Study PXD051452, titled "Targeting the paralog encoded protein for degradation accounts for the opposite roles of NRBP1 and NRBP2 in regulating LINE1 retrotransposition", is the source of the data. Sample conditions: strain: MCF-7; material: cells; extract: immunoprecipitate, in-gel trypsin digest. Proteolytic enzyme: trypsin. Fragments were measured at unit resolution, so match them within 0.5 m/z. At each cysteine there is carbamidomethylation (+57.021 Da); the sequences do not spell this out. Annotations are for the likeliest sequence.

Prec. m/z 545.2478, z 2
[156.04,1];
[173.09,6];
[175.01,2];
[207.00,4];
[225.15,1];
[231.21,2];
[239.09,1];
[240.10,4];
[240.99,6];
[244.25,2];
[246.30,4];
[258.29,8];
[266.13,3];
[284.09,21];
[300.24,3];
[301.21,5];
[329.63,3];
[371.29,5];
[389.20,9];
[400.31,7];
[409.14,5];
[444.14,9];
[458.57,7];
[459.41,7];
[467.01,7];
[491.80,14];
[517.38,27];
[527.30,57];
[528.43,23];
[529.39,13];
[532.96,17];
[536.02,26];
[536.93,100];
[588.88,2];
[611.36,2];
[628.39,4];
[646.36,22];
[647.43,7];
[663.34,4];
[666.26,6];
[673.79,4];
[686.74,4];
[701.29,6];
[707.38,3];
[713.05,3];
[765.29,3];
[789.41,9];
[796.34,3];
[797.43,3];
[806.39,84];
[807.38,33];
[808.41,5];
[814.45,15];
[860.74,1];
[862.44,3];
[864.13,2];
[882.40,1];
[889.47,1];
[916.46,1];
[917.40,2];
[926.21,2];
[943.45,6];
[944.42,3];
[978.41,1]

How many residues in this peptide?
A total of 8 residues.

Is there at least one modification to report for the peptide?
Yes, list an acetaldehyde adduct on the N-terminus.

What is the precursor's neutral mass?
Applying (m/z − 1.00728) × 2 yields 1088.481 Da.

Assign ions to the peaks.
389.20,y(3)
517.38,y(4)
646.36,y(5)
806.39,y(6)
156.04,b(1)
284.09,b(2)
444.14,b(3)
701.29,b(5)
814.45,b(6)
943.45,b(7)
371.29,y(3)-H2O
628.39,y(5)-H2O
789.41,y(6)-NH3
916.46,y(7)-H2O
917.40,y(7)-NH3
266.13,b(2)-H2O
796.34,b(6)-H2O
536.02,prec-H2O²⁺
647.43,y(5) isotope
807.38,y(6) isotope
944.42,b(7) isotope

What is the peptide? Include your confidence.
- [Delta:H(2)C(2)]-EQCEQLEK [fairly high, 90%]